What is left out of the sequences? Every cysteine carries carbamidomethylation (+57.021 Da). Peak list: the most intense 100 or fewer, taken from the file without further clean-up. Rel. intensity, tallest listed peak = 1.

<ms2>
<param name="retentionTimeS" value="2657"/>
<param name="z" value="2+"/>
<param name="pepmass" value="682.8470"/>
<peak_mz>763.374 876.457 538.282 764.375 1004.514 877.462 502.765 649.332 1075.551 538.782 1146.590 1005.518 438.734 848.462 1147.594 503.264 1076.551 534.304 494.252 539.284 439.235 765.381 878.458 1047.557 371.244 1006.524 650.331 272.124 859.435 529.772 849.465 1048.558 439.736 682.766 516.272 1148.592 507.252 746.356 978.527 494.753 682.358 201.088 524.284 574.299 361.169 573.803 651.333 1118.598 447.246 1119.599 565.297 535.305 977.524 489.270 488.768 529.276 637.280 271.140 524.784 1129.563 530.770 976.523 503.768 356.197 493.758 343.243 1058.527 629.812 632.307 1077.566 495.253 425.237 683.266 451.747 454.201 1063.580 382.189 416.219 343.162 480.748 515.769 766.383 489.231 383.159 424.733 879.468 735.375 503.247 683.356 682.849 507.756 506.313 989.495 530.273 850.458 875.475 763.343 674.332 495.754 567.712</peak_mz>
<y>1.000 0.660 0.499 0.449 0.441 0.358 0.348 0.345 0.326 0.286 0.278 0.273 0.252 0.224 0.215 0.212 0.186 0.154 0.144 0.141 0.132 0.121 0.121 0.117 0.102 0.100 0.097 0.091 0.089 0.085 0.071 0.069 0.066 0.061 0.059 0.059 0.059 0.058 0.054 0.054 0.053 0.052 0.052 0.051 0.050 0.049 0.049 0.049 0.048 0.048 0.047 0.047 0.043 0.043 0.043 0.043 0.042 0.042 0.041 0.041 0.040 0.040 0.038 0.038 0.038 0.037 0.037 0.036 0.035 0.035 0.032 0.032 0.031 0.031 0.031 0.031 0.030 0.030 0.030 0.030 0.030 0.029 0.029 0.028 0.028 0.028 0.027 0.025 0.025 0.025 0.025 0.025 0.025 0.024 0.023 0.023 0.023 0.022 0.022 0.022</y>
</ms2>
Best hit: RTIYDNLQAAEA
Confidence: 99%
Runners-up: none close
Modified residues: none | Chemical formula: C58H93N17O21 | Calculated monoisotopic mass: 1363.6732 Da | Cleavages seen: 8 of 11 | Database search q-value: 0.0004 | Precursor neutral mass: 1363.679 Da
Identified fragments:
201.088: y2-H2O
271.140: int QAA
272.124: y3-H2O
343.162: y4-H2O
343.243: a3
361.169: y4
371.244: b3
382.189: b6^2+
438.734: b7^2+
439.235: b7^2+ isotope
439.736: b7^2+ 2nd isotope
489.231: y5
493.758: b8-H2O^2+
494.252: b8-NH3^2+
494.753: b8-NH3^2+ isotope
495.253: b8-NH3^2+ 2nd isotope
495.754: b8-NH3^2+ 3rd isotope
502.765: b8^2+
503.264: b8^2+ isotope
503.768: b8^2+ 2nd isotope
529.276: b9-H2O^2+
529.772: b9-NH3^2+
530.273: b9-NH3^2+ isotope
534.304: b4
535.305: b4 isotope
538.282: b9^2+
538.782: b9^2+ isotope
539.284: b9^2+ 2nd isotope
573.803: b10^2+
629.812: b11-NH3^2+
632.307: b5-NH3
649.332: b5
650.331: b5 isotope
651.333: b5 2nd isotope
674.332: precursor-NH3^2+
682.849: precursor^2+
683.356: precursor^2+ isotope
735.375: a6
746.356: b6-NH3
763.374: b6
764.375: b6 isotope
765.381: b6 2nd isotope
766.383: b6 3rd isotope
848.462: a7
849.465: a7 isotope
859.435: b7-NH3
876.457: b7
877.462: b7 isotope
878.458: b7 2nd isotope
879.468: b7 3rd isotope
976.523: a8
977.524: a8 isotope
1004.514: b8
1005.518: b8 isotope
1006.524: b8 2nd isotope
1047.557: a9
1048.558: a9 isotope
1058.527: b9-NH3
1075.551: b9
1076.551: b9 isotope
1118.598: a10
1119.599: a10 isotope
1129.563: b10-NH3
1146.590: b10
1147.594: b10 isotope
1148.592: b10 2nd isotope

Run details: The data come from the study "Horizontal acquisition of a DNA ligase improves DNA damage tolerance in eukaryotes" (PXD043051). Sample origin: Adineta vaga. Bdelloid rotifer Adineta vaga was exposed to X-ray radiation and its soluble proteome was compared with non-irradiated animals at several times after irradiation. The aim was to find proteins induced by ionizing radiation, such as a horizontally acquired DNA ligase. Proteolytic enzyme: trypsin. Instrument for these spectra: timsTOF Pro.